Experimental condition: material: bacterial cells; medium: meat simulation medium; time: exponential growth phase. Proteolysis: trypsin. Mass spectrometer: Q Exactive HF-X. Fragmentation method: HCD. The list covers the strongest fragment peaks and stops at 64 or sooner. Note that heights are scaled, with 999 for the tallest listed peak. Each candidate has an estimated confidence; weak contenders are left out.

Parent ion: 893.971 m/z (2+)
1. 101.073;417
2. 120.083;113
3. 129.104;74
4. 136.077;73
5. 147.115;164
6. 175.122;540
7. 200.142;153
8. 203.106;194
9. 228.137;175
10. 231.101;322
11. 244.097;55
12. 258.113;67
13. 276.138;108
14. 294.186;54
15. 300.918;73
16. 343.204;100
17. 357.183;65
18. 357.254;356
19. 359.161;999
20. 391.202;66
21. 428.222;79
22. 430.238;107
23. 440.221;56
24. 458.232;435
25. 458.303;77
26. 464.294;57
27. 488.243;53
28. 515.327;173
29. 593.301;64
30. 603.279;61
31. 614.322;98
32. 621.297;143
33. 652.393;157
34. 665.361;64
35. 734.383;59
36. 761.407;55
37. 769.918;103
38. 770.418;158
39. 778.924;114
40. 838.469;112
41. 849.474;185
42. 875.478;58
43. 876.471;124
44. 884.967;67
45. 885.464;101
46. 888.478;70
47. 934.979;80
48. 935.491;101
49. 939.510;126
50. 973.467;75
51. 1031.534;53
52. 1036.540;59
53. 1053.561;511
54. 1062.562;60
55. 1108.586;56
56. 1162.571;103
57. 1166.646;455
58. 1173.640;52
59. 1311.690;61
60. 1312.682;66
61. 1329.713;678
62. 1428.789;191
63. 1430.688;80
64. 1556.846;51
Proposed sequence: TEQVYINTWHGTPLK
Match probability: 99%
Mods: none; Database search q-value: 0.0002; Protein match: Glycosyl transferase family 1 domain-containing protein (CNY62_04685, A0A1D2LXV5); Location: 123-137; Measured neutral mass: 1785.927 Da; Order not fixed by the main ion series: T1-E2, P13-L14
Annotation: imm. Q at 101.073, y1-H2O at 129.104, imm. Y at 136.077, y1 at 147.115, int QV-CO at 200.142, a2 at 203.106, int QV at 228.137, b2 at 231.101, int EQ at 258.113, int EQV at 357.183, y3 at 357.254, b3 at 359.161, int QVY at 391.202, a4 at 430.238, b4-H2O at 440.221, b4 at 458.232, y4 at 458.303, y5 at 515.327, a5 at 593.301, b5-H2O at 603.279, b5 at 621.297, y6 at 652.393, y11^2+ at 665.361, b6 at 734.383, y13-H2O^2+ at 769.918, y13-NH3^2+ at 770.418, y13^2+ at 778.924, y7 at 838.469, prec-H2O^2+ at 884.967, prec-NH3^2+ at 885.464, y8 at 939.510, y9-NH3 at 1036.540, y9 at 1053.561, y10 at 1166.646, y11-NH3 at 1312.682, y11 at 1329.713, y12 at 1428.789, b12 at 1430.688, y13 at 1556.846